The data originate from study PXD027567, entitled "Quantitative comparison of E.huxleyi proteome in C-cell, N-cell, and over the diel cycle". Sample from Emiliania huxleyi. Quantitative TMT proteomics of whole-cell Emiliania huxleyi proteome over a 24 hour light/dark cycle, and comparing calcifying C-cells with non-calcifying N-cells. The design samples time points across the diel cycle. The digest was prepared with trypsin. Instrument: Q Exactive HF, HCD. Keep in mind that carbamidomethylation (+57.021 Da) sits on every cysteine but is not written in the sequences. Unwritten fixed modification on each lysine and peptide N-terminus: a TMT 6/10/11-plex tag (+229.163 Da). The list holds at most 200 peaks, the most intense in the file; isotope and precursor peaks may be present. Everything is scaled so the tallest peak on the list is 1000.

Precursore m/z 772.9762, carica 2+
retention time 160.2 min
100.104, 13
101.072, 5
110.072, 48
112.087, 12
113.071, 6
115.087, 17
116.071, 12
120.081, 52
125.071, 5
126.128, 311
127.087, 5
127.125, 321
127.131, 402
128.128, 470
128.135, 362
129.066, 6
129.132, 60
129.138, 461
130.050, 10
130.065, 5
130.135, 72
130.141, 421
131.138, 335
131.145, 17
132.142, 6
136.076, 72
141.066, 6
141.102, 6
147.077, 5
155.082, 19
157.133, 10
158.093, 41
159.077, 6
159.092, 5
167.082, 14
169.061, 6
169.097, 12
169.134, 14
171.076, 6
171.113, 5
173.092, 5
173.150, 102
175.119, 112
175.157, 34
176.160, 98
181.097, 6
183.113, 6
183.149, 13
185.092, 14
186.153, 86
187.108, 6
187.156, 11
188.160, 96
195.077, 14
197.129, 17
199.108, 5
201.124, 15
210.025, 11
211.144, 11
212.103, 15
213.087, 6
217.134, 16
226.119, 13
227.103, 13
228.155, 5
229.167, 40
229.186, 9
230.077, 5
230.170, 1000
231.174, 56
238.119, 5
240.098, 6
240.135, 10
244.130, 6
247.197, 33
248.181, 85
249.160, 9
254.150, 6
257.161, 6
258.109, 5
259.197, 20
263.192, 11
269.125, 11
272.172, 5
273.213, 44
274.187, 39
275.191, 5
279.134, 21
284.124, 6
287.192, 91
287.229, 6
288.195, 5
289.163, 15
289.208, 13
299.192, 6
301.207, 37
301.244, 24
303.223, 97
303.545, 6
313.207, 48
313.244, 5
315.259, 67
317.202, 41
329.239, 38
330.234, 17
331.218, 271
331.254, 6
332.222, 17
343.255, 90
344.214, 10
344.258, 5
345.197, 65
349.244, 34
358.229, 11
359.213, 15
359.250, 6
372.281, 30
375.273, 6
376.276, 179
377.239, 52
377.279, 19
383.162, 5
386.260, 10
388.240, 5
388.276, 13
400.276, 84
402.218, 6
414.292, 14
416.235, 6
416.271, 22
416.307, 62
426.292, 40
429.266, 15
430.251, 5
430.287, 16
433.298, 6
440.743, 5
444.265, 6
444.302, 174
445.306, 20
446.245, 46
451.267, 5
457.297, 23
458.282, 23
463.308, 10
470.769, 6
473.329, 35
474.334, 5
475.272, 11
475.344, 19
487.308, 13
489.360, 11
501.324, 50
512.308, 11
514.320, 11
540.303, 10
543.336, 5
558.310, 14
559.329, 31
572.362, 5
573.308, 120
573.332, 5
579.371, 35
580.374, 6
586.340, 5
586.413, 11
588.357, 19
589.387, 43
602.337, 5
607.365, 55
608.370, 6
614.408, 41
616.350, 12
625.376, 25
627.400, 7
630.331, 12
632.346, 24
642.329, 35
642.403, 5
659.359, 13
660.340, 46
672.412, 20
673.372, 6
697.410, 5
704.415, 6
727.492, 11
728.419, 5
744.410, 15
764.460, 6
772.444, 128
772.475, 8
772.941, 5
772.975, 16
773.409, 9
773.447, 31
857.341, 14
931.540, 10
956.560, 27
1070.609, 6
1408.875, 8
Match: IGTLLNDNVK (0.90)
Backbone bonds with an ion: 9 of 9 | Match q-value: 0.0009 | From protein: DNA-directed RNA polymerase subunit beta'' (rpoC2, Q4G3A5) | Observed mass: 1543.938 Da | Order not shown by the fragments: none
Fragment annotation: 126.128 -> tag reporter | 127.125 -> tag reporter | 127.131 -> tag reporter | 128.128 -> tag reporter | 128.135 -> tag reporter | 129.132 -> tag reporter | 129.138 -> tag reporter | 130.135 -> tag reporter | 130.141 -> tag reporter | 131.138 -> tag reporter | 131.145 -> tag reporter | 132.142 -> tag reporter iso1 | 230.170 -> tag ion | 231.174 -> tag ion iso1 | 315.259 -> a1 | 343.255 -> b1 | 344.258 -> b1 iso1 | 359.250 -> y1-NH3 | 372.281 -> a2 | 376.276 -> y1 | 377.279 -> y1 iso1 | 400.276 -> b2 | 473.329 -> a3 | 474.334 -> a3 iso1 | 475.344 -> y2 | 501.324 -> b3 | 572.362 -> y3-NH3 | 586.413 -> a4 | 589.387 -> y3 | 614.408 -> b4 | 704.415 -> y4 | 727.492 -> b5 | 764.460 -> parent-NH3++ | 772.975 -> parent++ | 931.540 -> y6 | 956.560 -> b7 | 1070.609 -> b8